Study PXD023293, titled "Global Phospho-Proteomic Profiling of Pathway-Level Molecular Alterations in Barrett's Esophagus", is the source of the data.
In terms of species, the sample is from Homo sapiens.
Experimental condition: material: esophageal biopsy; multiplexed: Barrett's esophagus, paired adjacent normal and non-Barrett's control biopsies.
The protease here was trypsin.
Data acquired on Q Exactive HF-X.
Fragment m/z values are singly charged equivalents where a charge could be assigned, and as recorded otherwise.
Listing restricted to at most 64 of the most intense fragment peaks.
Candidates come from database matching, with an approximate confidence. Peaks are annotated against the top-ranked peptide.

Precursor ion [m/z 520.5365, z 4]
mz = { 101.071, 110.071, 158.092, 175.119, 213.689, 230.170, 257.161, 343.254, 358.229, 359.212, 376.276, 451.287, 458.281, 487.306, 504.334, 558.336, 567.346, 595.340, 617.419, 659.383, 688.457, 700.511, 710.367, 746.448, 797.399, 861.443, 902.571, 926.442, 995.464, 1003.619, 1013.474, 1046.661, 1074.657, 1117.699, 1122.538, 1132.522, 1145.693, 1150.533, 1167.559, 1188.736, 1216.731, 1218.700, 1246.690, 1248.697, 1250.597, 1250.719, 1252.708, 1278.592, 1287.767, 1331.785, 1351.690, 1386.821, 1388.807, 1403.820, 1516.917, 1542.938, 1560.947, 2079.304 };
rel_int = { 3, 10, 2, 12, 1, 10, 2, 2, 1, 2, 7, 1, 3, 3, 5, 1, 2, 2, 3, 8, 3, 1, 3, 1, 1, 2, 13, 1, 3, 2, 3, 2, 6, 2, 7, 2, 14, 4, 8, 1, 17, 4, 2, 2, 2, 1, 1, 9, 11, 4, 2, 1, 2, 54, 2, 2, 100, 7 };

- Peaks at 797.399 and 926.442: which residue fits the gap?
  The spacing comes out at 129.043. That corresponds to glutamate (E), residue mass 129.043.

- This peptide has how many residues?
  Residue count: 14.

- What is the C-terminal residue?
  The residue is lysine (K).

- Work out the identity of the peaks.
  376.276 y_1
504.334 y_2
617.419 y_3
688.457 y_4
359.212 b_1
458.281 b_2
595.340 b_3
710.367 b_4
797.399 b_5
926.442 b_6
1013.474 b_7
1150.533 b_8
1278.592 b_9
487.306 y_2-NH3
995.464 b_7-H2O
1132.522 b_8-H2O
567.346 a_3
1122.538 a_8
1250.597 a_9
101.071 imm. Q
110.071 imm. H
230.170 cleaved tag

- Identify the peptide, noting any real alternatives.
  [+229.1629]-EVHDSESHQLALQK[+229.1629] 0.99

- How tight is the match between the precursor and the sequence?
  The error is +0.3 ppm relative to the theoretical m/z of 520.5363.

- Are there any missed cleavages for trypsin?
  Count: 0.